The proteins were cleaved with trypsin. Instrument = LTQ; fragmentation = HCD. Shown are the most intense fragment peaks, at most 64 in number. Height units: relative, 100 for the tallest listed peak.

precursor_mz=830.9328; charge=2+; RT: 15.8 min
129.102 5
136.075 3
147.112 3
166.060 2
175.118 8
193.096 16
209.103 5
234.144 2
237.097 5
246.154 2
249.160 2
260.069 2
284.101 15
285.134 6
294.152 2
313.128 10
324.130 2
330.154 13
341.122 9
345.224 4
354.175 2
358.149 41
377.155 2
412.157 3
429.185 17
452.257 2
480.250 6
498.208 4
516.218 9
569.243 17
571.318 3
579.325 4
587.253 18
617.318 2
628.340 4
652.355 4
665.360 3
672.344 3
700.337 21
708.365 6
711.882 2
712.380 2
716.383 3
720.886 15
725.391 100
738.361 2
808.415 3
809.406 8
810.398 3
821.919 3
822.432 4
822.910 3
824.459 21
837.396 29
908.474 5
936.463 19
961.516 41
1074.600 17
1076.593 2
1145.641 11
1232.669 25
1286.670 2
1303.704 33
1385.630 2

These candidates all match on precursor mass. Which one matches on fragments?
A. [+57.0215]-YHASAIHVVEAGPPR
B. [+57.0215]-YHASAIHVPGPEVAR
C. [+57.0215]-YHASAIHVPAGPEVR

B ([+57.0215]-YHASAIHVPGPEVAR). b and y ions with a match: 17 for A, 21 for B and 18 for C.

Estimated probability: 85%
Fragment ions: 136.075 (imm. Y), 175.118 (y1), 193.096 (a1), 209.103 (int HA), 246.154 (y2), 330.154 (a2), 345.224 (y3), 358.149 (b2), 429.185 (b3), 498.208 (b4-H2O), 516.218 (b4), 569.243 (b5-H2O), 571.318 (y5), 587.253 (b5), 628.340 (y6), 652.355 (y13++), 672.344 (a6), 700.337 (b6), 711.882 (y14-H2O++), 712.380 (y14-H2O++ iso1), 720.886 (y14++), 725.391 (y7), 809.406 (a7), 821.919 (prec-H2O++), 824.459 (y8), 837.396 (b7), 908.474 (a8), 936.463 (b8), 961.516 (y9), 1074.600 (y10), 1145.641 (y11), 1232.669 (y12), 1286.670 (y13-NH3), 1303.704 (y13)